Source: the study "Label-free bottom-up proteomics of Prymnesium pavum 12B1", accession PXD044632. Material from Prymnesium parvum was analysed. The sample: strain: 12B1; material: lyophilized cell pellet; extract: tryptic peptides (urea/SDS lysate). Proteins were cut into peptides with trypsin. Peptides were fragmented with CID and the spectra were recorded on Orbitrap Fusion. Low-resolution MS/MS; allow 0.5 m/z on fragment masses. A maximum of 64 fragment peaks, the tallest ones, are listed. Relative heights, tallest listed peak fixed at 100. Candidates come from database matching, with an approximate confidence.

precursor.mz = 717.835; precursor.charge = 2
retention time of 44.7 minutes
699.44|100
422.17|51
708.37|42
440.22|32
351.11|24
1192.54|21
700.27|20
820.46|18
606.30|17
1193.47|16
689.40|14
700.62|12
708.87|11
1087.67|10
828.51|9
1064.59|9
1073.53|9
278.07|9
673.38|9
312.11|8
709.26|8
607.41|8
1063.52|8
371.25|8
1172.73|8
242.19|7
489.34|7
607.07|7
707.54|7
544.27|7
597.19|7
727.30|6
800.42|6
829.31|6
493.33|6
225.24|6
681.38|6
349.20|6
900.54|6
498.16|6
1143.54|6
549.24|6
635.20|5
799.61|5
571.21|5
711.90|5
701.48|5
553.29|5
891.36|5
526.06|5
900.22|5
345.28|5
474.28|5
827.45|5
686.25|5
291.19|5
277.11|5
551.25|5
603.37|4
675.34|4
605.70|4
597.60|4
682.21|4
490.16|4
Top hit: EM(ox)APVAPTASSAMR
Probability correct: 0.90
Next best: none
Modified residues: oxidation on M2; Theoretical neutral mass: 1433.6643 Da; Backbone bonds with an ion: 5 of 13; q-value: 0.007; From protein: enoyl-[acyl-carrier-protein] reductase (AB1Y20_004257, A0AB34J974); Location: 556-569; Measured neutral mass: 1433.655 Da; Residues whose order the peaks leave open: E1-M2, P4-V5, P7-A9, S10-R14
Fragment annotation:
699.44|100 <?>
422.17|51 <?>
708.37|42 <p-H2O^2+>
440.22|32 <?>
351.11|24 <?>
1192.54|21 <?>
700.27|20 <?>
820.46|18 <y8>
606.30|17 <?>
1193.47|16 <?>
689.40|14 <?>
700.62|12 <?>
708.87|11 <?>
1087.67|10 <y11>
828.51|9 <?>
1064.59|9 <?>
1073.53|9 <?>
278.07|9 <?>
673.38|9 <?>
312.11|8 <?>
709.26|8 <?>
607.41|8 <?>
1063.52|8 <?>
371.25|8 <?>
1172.73|8 <?>
242.19|7 <?>
489.34|7 <?>
607.07|7 <?>
707.54|7 <?>
544.27|7 <b5>
597.19|7 <b6-H2O>
727.30|6 <?>
800.42|6 <?>
829.31|6 <?>
493.33|6 <?>
225.24|6 <?>
681.38|6 <?>
349.20|6 <?>
900.54|6 <?>
498.16|6 <?>
1143.54|6 <?>
549.24|6 <?>
635.20|5 <?>
799.61|5 <?>
571.21|5 <?>
711.90|5 <?>
701.48|5 <?>
553.29|5 <?>
891.36|5 <y9>
526.06|5 <?>
900.22|5 <?>
345.28|5 <?>
474.28|5 <?>
827.45|5 <?>
686.25|5 <?>
291.19|5 <?>
277.11|5 <b2>
551.25|5 <y5>
603.37|4 <?>
675.34|4 <?>
605.70|4 <?>
597.60|4 <?>
682.21|4 <?>
490.16|4 <?>